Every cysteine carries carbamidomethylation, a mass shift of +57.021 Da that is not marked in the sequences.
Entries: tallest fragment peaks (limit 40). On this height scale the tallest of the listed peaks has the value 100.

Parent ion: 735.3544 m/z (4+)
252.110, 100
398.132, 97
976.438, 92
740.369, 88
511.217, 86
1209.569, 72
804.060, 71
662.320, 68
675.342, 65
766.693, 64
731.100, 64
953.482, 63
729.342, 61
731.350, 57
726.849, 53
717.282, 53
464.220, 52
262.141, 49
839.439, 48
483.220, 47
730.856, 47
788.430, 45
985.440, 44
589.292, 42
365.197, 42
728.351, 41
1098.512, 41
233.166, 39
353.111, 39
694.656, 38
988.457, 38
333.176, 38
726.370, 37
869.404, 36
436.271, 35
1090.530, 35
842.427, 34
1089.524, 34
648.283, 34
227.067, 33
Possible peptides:
- EDGNILGHKLEYNYNSHNVYIMADK at M+1 - 0.50
- EDGNILGHKLEYNYN[+0.9840]SHNVYIMADK - 0.20
- EDGNILGHKLEYN[+0.9840]YNSHNVYIMADK - 0.15
Observed mass: 2937.388 Da (M+1 peak)
Assigned peaks for the leading candidate: b2-H2O = 227.067; y2 = 262.141; y3 = 333.176; b4-H2O = 398.132; int. LGHK = 436.271; y4 = 464.220; b5-H2O = 511.217; y10(2+) = 589.292; b17(3+) = 662.320; precursor-NH3(4+) = 730.856; precursor-NH3(4+)+i = 731.100; precursor-NH3(4+)+2i = 731.350; y6 = 740.369; y7 = 839.439; y8 = 953.482; y9 = 1090.530

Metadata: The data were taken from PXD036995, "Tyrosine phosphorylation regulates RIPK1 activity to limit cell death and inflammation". The biological material was derived from Homo sapiens. Experimental condition: strain: HEK293T; material: cells; genotype: overexpression of Flag-tagged human RIPK1; treatment: anti-Flag pull-down of Flag-RIPK1; extract: anti-Flag immunoprecipitate, in-gel tryptic digest. Peptides were generated by digestion with trypsin. Spectra from Orbitrap Fusion, fragmentation method HCD.